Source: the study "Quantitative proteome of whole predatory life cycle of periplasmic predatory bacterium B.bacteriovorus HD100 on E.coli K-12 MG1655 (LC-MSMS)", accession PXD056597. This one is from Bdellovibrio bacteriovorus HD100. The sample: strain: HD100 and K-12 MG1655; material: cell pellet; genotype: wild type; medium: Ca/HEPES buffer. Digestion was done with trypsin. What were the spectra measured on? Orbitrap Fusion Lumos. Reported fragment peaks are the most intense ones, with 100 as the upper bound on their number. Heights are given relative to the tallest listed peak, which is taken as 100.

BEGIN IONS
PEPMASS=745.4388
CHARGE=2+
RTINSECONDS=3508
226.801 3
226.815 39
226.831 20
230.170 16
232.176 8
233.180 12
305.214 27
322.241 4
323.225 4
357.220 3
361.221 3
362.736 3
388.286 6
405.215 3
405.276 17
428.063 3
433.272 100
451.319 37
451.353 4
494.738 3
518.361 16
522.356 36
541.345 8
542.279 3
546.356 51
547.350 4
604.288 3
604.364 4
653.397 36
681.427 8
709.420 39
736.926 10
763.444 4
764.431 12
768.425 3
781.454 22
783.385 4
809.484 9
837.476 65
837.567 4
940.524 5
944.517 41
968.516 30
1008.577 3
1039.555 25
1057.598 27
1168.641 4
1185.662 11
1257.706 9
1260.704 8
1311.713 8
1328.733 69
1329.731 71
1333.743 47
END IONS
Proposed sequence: (+304.21)-QIYQMAK(+304.21) 99%
Elemental formula: C55[13C]14H114N12[15N]4O17S
Error: +0.7 ppm
Explained intensity: 61%
Bond coverage: 6 of 6
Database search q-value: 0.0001
Taxon: Bdellovibrio bacteriovorus
Neutral mass: 1488.863 Da
Fragment ions: intact tag (305.214), internal IYQ (405.215), a1 (405.276), b1 (433.272), y1 (451.319), a2 (518.361), y2 (522.356), b2 (546.356), y3 (653.397), a3 (681.427), b3 (709.420), parent-NH3^2 (736.926), y4-H2O (763.444), y4-NH3 (764.431), y4 (781.454), a4 (809.484), b4 (837.476), a5 (940.524), y5 (944.517), b5 (968.516), b6 (1039.555), y6 (1057.598)